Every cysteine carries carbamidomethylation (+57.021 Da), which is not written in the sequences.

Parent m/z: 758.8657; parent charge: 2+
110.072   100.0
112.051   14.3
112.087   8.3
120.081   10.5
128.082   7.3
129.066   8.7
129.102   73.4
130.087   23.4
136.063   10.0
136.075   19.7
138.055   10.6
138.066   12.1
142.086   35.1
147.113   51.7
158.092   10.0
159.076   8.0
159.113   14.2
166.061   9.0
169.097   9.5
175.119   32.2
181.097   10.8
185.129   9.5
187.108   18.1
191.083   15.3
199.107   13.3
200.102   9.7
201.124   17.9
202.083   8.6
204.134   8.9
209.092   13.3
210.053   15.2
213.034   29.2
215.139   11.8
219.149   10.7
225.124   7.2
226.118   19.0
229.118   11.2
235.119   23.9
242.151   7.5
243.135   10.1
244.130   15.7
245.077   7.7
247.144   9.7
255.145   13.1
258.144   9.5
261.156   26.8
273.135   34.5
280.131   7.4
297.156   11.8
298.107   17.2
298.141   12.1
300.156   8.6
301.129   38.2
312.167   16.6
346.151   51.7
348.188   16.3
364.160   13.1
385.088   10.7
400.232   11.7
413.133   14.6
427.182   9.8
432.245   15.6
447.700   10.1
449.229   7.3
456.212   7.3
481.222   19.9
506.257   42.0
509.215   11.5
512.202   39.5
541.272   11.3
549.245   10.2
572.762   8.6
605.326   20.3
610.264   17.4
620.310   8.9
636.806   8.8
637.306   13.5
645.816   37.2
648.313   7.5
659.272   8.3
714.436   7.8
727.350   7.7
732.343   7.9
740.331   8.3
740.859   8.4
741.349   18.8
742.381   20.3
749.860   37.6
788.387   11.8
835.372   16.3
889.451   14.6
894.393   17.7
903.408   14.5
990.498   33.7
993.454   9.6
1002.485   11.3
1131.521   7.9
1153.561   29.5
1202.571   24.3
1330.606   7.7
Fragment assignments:
- y1 +K, 147.113
- y2 +N, 261.156
- y3 +S, 348.188
- y4 +T, 449.229
- y5 +G, 506.257
- y6 +V, 605.326
- y7 +H, 742.381
- y8 +F, 889.451
- y9 +T, 990.498
- y10 +Y, 1153.561
- y11^2 +H, 645.816
- b3 +EPH, 364.160
- y1-H2O, 129.102
- y1-NH3, 130.087
- y2-NH3, 244.130
- y11-H2O^2, 636.806
- y11-NH3^2, 637.306
- b2-H2O, 209.092
- b3-H2O, 346.151
- b4-H2O, 509.215
- b5-H2O, 610.264
- b7-H2O, 894.393
- b7-H2O^2, 447.700
- b8-H2O, 993.454
- a2, 199.107
- parent-H2O^2, 749.860
- int(VGT), 258.144
- int(HYTF), 549.245
- immonium H, 110.072
- immonium F, 120.081
- immonium Y, 136.075
First choice: EPHYTFHVGTSNK (near certain)
Formula: C68H97N19O21; Mass error: +4.1 ppm; Matched intensity: 45%; Backbone bonds with an ion: 11 of 12

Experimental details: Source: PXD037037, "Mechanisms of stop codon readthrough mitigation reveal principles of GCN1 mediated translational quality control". Species in the dataset: Caenorhabditis elegans and Homo sapiens. Digestion of the proteins employed trypsin. Acquisition details: instrument Q Exactive HF, fragmentation HCD.